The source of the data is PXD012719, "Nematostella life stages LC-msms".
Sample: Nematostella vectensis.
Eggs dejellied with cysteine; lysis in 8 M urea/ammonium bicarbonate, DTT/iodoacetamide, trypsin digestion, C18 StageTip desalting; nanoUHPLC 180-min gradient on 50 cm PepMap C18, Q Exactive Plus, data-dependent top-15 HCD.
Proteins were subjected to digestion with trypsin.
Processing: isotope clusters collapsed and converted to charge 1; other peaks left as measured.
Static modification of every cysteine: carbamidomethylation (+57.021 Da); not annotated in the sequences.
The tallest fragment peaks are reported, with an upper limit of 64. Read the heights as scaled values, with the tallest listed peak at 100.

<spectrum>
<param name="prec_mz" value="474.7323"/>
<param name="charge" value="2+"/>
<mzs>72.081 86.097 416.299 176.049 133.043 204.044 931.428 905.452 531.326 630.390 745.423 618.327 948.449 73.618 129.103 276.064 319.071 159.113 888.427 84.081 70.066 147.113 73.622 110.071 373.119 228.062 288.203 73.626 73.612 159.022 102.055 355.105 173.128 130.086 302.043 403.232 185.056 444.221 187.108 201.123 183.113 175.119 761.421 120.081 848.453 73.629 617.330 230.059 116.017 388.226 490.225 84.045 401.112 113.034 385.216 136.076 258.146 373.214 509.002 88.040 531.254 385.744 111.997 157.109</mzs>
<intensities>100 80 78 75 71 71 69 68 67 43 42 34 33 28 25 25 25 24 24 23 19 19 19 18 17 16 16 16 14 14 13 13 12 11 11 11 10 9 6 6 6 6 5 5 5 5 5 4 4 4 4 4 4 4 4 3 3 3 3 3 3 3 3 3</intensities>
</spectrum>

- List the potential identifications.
  [Carbamyl]-CDVDIRK
Confidence: high, 90%

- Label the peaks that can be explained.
  72.081 (Imm-V), 84.081 (Imm-K-NH3), 86.097 (Imm-L/I), 88.040 (Imm-D), 129.103 (y1-H2O), 130.086 (y1-NH3), 133.043 (Imm-C(cam)), 147.113 (y1), 176.049 (a1), 204.044 (b1), 319.071 (b2), 373.214 (y6++), 416.299 (y3), 531.326 (y4), 630.390 (y5), 745.423 (y6)

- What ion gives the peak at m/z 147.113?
  The peak at m/z 147.113 is the ion y1, which here means the last residue (K), charge 1+.